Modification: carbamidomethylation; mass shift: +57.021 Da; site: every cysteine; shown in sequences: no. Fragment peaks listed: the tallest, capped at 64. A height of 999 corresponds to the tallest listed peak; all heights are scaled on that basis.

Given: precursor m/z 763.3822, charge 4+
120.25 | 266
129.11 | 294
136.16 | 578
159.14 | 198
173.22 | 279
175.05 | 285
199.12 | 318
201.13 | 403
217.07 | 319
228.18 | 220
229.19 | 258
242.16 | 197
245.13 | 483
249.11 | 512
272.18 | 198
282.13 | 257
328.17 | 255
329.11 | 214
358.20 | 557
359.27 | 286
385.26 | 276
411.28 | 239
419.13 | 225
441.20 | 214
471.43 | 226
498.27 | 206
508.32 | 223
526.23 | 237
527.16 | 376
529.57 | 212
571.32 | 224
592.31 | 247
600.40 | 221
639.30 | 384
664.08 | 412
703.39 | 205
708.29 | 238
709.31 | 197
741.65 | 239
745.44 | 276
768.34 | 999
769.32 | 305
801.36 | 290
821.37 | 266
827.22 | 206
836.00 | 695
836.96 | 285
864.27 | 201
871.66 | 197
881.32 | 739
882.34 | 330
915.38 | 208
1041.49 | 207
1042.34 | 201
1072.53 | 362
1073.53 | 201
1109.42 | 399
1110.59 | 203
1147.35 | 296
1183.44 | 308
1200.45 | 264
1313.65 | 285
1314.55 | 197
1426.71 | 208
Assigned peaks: y1-H2O 129.11, imm Y 136.16, b3 282.13, b4 411.28, b8++ 441.20, y8++ or b5-H2O 508.32, b5 526.23, y4 527.16, b6 639.30, b7 768.34, b7 isotope 769.32, y6 801.36, y14++ 836.00, y15++ 871.66, b8 881.32, b8 isotope 882.34, y16++ or b25+++ 915.38, y9 1072.53, y9 isotope 1073.53, b10 1109.42, b10 isotope 1110.59, y10 1200.45, y11 1313.65, y11 isotope 1314.55, y12 1426.71
Peptide: SGHEDLELLDLSAPFLIQGTIHHYGCK [high, 99%]
Formula: C136H208N36O42S
Explained intensity: 45%
Bond coverage: 15 of 26
From protein: Protection of telomeres protein 1 (POT1, Q9NUX5)
Precursor neutral mass: 3049.500 Da

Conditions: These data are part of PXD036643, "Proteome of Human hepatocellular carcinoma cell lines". Source organism: Homo sapiens. Sample details: run type: fraction series; strain: HCCLM3; material: cultured cells; health: hepatocellular carcinoma; medium: DMEM with 10% fetal bovine serum; extract: whole-cell lysate tryptic peptides, high-pH reversed-phase fractionated; fraction: 6. The proteins were cleaved with trypsin. Fragmentation was carried out by HCD, with Q Exactive HF as the instrument. Fragment masses are of low resolution, good to about 0.5 m/z.